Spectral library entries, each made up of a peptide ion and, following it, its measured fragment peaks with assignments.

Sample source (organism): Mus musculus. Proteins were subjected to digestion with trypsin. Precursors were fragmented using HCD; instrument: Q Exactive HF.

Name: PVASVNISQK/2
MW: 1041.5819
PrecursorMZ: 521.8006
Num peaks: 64
101.071 5 Imm-Q
102.055 5
110.072 10
120.081 6
129.102 17 y1-H2O
130.086 10 y1-NH3
136.076 12
143.118 3
147.113 19 y1
155.082 4
169.097 11
169.134 40 a2
180.102 3
187.108 19
197.129 16 b2
199.108 14
199.181 3
212.139 2
213.088 2
213.236 2
213.489 3
215.103 17
227.103 19
228.135 3
240.135 3
257.161 3 y2-H2O
268.166 4 b3
299.063 3
301.061 3
318.145 5
340.191 3
342.130 3
342.178 3
360.225 6
362.204 8 y3
368.194 3
389.181 5
400.268 3
405.219 5
414.235 100 internal-SVNI
457.295 5
468.248 4
471.260 4
471.751 3
488.282 9
504.213 3
565.273 3
575.319 10
582.287 6
589.329 6 y5
601.368 28
664.335 3
674.383 3
681.365 5
688.399 3 y6
712.404 3
730.410 24
775.432 7 y7
816.458 4
827.464 31
829.459 4
846.468 35 y8
942.490 4
945.540 9 y9
Est. probability: 99%

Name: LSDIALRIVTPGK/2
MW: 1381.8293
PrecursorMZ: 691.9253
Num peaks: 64
101.071 12
102.055 8
104.053 5
105.066 14
110.072 34
120.081 17
129.102 31 y1-H2O
130.086 16 y1-NH3
136.076 13
147.113 36 y1
155.081 6 internal-PG
169.134 7
173.092 5
173.128 11 a2
183.149 6
186.124 5 y2-H2O
197.129 5
199.071 5
201.123 12 b2
204.135 16 y2
211.144 6
213.027 5
216.098 21
226.155 7
244.166 43
283.177 7 y3-H2O
298.140 6 b3-H2O
301.187 100 y3
316.150 18 b3
347.666 5
358.211 5
401.241 6
402.235 23 y4
468.731 12
534.352 11 y10++
568.348 6
581.244 9
635.382 10 y12++
669.910 5
679.387 10
682.919 11 p-H2O++
683.429 6
743.423 5
769.465 7 b7
770.490 6 y7
786.930 11
822.453 6
865.971 8
882.548 7 b8
883.569 9 y8
921.479 5
953.622 6 a9
954.615 23 y9
955.633 6
981.614 25 b9
1038.644 13
1054.666 11 a10
1064.651 15 b10-H2O
1082.658 59 b10
1182.726 6 y11
1236.738 7 b12
1269.767 5 y12
1357.776 8
1358.756 5
Est. probability: 99%

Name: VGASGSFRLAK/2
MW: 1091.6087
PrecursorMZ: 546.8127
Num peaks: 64
101.071 20
102.056 29
110.072 34
120.081 26 Imm-F
129.066 10
129.102 95 a2
130.086 64 y1-NH3
136.076 41
147.113 100 y1
157.097 46 b2
167.081 17
173.129 10
183.114 11
185.093 15
201.124 15 y2-NH3
204.135 12
214.055 14
218.150 10 y2
228.135 16 b3
233.095 19
240.135 9
242.152 14
258.144 23
261.091 10
262.141 13
276.157 14
356.166 9
377.206 11
393.183 11
433.252 21 y8++
468.767 19 y9++
497.278 48 y10++
509.302 13
514.292 10
532.289 27
532.798 14
541.643 16
591.325 36
592.275 35
608.292 10
617.287 13
620.828 22
633.868 42
647.866 52
652.828 22
669.387 42
676.395 9
683.385 74
692.371 10
703.301 21
716.334 13
720.328 20
733.909 50
747.905 66
756.368 10
756.921 14
778.458 32 y7
833.415 26
847.463 12
865.491 49 y8
875.459 10
918.435 12
936.527 17 y9
993.547 39 y10
Est. probability: 99%

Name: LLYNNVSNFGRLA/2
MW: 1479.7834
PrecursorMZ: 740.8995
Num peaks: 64
101.071 4
102.056 4
110.072 6
120.081 9 Imm-F
127.087 8
129.102 16
130.087 10
136.076 27 Imm-Y
141.102 12
147.113 21
169.097 17
185.165 10
186.124 100
199.072 4
199.180 22 a2
201.124 3
213.159 7
214.119 53
215.143 3
226.155 4
227.175 15 b2
244.166 24
249.160 3
258.145 8
263.070 11
276.156 8
278.114 6
296.197 4
314.207 3
327.203 24
328.117 3
357.250 4
377.203 23
392.113 7
416.262 6 y4
490.288 9
563.335 5 y5
603.381 4
657.360 5
677.377 7 y6
702.844 7
732.440 5
764.406 38 y7
790.884 8
831.501 5
847.429 6
863.475 10 y8
888.486 3
889.450 5
897.949 27
938.969 3
947.485 23
960.539 5
977.526 12 y9
995.018 4
1004.026 32
1058.554 4
1089.588 5
1091.563 16 y10
1237.602 4 y11-NH3
1254.623 14 y11
1404.677 4
1418.689 4
1517.753 5
Est. probability: 99%